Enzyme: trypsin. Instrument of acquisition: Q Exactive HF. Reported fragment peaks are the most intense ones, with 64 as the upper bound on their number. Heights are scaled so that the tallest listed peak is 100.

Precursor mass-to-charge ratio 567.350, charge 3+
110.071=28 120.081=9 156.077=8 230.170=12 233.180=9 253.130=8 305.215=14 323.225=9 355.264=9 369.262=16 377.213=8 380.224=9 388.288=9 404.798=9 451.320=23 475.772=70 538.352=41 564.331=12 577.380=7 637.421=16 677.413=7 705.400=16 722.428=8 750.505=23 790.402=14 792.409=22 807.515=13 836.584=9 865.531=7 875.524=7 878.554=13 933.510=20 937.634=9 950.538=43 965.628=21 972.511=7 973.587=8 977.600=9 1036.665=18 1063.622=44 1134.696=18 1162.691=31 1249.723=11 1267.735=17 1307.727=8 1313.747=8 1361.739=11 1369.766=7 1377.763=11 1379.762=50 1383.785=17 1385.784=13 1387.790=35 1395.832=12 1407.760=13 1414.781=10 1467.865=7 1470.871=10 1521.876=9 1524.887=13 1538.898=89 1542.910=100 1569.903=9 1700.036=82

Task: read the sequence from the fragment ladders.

The 3+ precursor ion, m/z 567.350, has neutral mass 1699.028 Da.

Here is the y series, read from the C-terminus and starting from water plus a proton (19.018):
y1 451.320: +432.302 = K(+304.21)
y2 538.352: +87.032 = S
y3 637.421: +99.069 = V
y4 750.505: +113.084 = L/I
y5 865.531: +115.026 = D
MH+ exceeds the last y ion by 834.50, corresponding to a stretch that the mass alone does not identify

Reading from the N-terminal end, the b series starts at a proton (1.007):
b? 722.428: +721.421 = a stretch that the mass alone does not identify
b? 950.538: +228.110 = maybe D + L/I, or E + V, or M + P; order not shown
b? 1063.622: +113.084 = L/I
b? 1162.691: +99.069 = V
b? 1249.723: +87.032 = S
Remaining mass between the last b ion and MH+ - H2O: 432.30 = K(+304.21)

Joining the ladders at b 722.428 and y 865.531: 113.08 = L/I

These singly charged ions give only part of the sequence: [721.421]LDLVSK[+304.2071]. L = Leu or Ile.

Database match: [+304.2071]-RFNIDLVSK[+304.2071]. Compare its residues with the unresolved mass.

- [+304.2071]-RFN: calculated 721.420, observed 721.421
Peptide mass: 1699.028 Da (calculated).

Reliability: near certain, 99%
Identified fragments: 1700.036 [p+], 475.772 [b5++], 1063.622 [b6+], 950.538 [b5+], 538.352 [y2+], 1162.691 [b7+], 451.320 [y1+], 750.505 [y4+], 933.510 [b5-NH3+], 1134.696 [a7+], 637.421 [y3+], 705.400 [b3-NH3+], 305.215 [tag ion], 1249.723 [b8+], 120.081 [imm. F], 722.428 [b3+], 865.531 [y5+]